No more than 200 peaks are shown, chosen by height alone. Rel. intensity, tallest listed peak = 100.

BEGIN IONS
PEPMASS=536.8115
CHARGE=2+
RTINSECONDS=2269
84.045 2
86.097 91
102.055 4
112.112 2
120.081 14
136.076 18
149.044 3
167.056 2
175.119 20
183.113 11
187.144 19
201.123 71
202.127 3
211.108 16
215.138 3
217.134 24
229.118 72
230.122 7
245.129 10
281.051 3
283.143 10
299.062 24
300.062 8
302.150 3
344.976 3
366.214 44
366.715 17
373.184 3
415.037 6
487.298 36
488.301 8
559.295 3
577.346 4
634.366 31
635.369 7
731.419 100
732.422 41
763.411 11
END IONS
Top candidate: EVIPFGAALR
Posterior probability: 90%
Mods: none | Chemical formula: C50H81N13O13 | Monoisotopic mass: 1071.6077 Da | Precursor error: +0.7 ppm | Share of listed intensity explained: 83% | Cleavages seen: 5 of 9 | Measured neutral mass: 1071.608 Da
Fragment matches:
y1: 175.119
y5: 487.298
y6: 634.366
y7: 731.419
y7++: 366.214
b2: 229.118
b2-H2O: 211.108
a1: 102.055
a2: 201.123
PF-CO internal: 217.134
PF internal: 245.129
PFG internal: 302.150
PFGA internal: 373.184
imm E-H2O: 84.045
imm L/I: 86.097
imm F: 120.081
a2 isotope: 202.127
b2 isotope: 230.122
y7++ isotope: 366.715
y5 isotope: 488.301
y6 isotope: 635.369
y7 isotope: 732.422

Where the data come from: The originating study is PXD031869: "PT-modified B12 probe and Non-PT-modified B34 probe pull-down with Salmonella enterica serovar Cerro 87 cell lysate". Origin (species): Salmonella enterica subsp. enterica serovar Cerro. Protease for the digest: trypsin. The mass spectrometer used for acquisition was Q Exactive.